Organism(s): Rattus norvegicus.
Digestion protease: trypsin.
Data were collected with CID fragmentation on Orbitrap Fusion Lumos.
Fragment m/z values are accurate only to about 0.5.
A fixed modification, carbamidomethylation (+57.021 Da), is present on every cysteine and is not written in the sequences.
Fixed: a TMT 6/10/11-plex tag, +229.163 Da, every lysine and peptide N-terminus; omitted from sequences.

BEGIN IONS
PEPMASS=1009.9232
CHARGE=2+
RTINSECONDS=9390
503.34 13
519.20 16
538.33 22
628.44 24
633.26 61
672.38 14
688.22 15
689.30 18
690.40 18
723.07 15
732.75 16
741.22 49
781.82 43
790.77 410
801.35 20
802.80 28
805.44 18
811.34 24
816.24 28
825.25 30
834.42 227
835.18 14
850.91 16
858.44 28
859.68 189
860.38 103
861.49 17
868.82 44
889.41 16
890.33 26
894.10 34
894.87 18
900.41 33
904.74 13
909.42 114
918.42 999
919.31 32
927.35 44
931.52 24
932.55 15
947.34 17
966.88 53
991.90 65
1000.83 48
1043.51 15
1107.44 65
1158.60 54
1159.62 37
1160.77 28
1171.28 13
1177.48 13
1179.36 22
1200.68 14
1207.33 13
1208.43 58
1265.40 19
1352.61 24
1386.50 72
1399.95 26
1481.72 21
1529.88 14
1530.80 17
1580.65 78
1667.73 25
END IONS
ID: ECNPCGCTGSEVSSVF 90%
Elemental formula: C78[13C]4H128N21[15N]O31S3; Error: -3.2 ppm; Bond coverage: 8 of 15; Specificity: one end was not made by the enzyme; Stretches of unproven order: E1-N3, P4-C5, G6-C7, G9-S10, S14-F16
Identified fragments: 538.33 is y5 | 811.34 is y8 | 1386.50 is y13 | 633.26 is b3 | 890.33 is b5 | 1107.44 is b7 | 1208.43 is b8 | 1352.61 is b10 | 1580.65 is b12 | 1667.73 is b13 | 1000.83 is precursor-H2O++